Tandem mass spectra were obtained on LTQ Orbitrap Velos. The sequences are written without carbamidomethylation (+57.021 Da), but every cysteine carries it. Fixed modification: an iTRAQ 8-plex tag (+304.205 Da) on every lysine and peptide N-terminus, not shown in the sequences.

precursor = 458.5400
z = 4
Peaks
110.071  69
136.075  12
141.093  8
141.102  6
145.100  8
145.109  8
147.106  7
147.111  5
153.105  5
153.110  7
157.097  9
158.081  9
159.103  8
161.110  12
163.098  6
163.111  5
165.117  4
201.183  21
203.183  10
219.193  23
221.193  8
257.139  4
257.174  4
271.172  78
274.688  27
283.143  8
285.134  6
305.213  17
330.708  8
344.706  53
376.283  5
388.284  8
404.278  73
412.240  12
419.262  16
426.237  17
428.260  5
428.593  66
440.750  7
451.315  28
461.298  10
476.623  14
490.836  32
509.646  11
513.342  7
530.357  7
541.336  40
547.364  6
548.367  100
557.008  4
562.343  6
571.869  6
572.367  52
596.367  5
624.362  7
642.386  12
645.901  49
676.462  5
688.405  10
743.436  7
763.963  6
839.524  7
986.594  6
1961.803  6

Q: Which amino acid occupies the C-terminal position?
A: K (lysine).

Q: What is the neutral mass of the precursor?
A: Subtract 1.00728 from the m/z and multiply the result by 4: 1830.131 Da.

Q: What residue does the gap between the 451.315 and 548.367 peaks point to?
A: The gap equals 97.052 and corresponds to proline (P), which has a residue mass of 97.053.

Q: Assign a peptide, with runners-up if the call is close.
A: {"VHFYKPK": "secure"}

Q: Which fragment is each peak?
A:
110.071,immonium H
136.075,immonium Y
257.139,int HF-CO
271.172,b2^2
274.688,y2^2
285.134,int HF
305.213,cleaved tag
344.706,b3^2
376.283,a1
404.278,b1
426.237,b4^2
428.593,b5^3
451.315,y1
476.623,y6^3
490.836,y3^2
513.342,a2
530.357,y2-H2O
541.336,b2
548.367,y2
572.367,y4^2
596.367,int YK
642.386,b5^2
645.901,y5^2
688.405,b3
743.436,int FYK

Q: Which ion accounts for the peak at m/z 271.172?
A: m/z 271.172 is due to b2^2, that is, the first 2 residues (VH), charge 2+.

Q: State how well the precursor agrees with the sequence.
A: The mass error is +1.4 ppm, as the calculated m/z is 458.5394.

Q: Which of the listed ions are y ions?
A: y1, y2, y3, y4, y5 and y6.

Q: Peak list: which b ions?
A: b1, b2, b3, b4 and b5.